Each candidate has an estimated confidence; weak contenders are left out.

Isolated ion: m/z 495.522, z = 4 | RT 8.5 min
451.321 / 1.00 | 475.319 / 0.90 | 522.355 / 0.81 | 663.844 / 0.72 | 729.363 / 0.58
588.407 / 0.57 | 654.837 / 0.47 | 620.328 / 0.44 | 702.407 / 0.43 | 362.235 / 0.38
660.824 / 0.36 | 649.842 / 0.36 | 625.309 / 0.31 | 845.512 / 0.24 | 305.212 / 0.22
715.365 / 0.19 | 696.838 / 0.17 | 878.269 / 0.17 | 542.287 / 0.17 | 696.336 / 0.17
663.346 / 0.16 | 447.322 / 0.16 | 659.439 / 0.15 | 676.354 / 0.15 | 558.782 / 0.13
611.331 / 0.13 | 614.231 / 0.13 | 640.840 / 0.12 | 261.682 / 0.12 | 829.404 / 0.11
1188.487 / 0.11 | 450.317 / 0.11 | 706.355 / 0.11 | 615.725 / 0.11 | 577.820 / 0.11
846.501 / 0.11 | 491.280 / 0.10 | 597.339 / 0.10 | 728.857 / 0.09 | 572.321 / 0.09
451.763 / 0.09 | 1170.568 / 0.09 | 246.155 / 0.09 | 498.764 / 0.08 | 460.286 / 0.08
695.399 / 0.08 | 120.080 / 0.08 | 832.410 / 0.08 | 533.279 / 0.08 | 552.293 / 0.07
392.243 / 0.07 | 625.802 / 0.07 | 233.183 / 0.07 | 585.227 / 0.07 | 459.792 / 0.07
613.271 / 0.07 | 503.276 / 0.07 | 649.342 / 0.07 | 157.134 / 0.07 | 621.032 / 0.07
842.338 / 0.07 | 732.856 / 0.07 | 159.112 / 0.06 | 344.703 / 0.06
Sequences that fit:
1. [TMTpro]-GILAADESVGSMAK[TMTpro] with a sodium ion in place of a proton (+21.982 Da) (unlocalised) (fairly confident, 90%)
Precursor neutral mass: 1978.059 Da
Peak identities:
451.321  y_1+
522.355  y_2+
261.682  y_2++
625.309  y_9++
660.824  y_10++
696.336  y_11++
362.235  b_1+
475.319  b_2+
588.407  b_3+
659.439  b_4+
845.512  b_6+
558.782  y_8-H2O++
447.322  a_2+
305.212  intact tag
696.838  y_11++ 13C

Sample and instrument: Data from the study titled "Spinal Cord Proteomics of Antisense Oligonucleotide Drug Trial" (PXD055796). Material from Homo sapiens was analysed. Sample details: run type: fraction series; material: spinal cord tissue; extract: high-pH reversed-phase peptide fraction; fraction: 87. Enzyme: trypsin. Acquisition: HCD on Orbitrap Astral.